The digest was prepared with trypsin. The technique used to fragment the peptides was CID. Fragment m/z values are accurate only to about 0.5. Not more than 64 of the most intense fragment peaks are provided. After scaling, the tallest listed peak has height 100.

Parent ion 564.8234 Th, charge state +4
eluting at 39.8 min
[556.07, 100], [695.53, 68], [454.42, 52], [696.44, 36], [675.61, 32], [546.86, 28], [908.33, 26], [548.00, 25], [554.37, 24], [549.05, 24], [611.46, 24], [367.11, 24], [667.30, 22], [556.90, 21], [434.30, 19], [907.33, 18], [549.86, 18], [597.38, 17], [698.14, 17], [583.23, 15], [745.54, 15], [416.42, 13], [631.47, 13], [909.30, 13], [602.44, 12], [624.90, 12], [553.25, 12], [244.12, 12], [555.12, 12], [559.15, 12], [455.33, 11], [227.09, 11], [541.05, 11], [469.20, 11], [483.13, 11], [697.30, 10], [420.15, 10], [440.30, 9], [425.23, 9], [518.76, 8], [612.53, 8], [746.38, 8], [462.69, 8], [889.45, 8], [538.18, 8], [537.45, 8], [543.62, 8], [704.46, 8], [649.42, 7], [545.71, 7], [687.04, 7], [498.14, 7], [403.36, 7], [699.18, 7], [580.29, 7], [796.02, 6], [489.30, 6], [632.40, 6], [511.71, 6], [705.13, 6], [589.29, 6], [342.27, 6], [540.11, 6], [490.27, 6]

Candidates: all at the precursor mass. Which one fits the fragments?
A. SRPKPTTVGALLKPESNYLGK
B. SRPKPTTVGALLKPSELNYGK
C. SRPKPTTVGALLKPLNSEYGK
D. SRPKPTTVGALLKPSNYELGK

Answer: C
Tally of matched b and y ions: 17 for A, 18 for B, 20 for C and 18 for D.

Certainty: 0.99
Ion assignments: 695.53 y13^2, 454.42 y8^2, 675.61 b13^2, 611.46 b12^2, 367.11 y3, 667.30 b6, 434.30 b8^2, 907.33 y8, 583.23 y5, 631.47 y11^2, 602.44 b12-H2O^2, 244.12 b2, 555.12 b11^2, 227.09 b2-NH3, 469.20 b4, 483.13 b14^3, 462.69 b9^2, 889.45 y8-H2O, 649.42 b6-H2O, 498.14 b10^2, 489.30 b10-H2O^2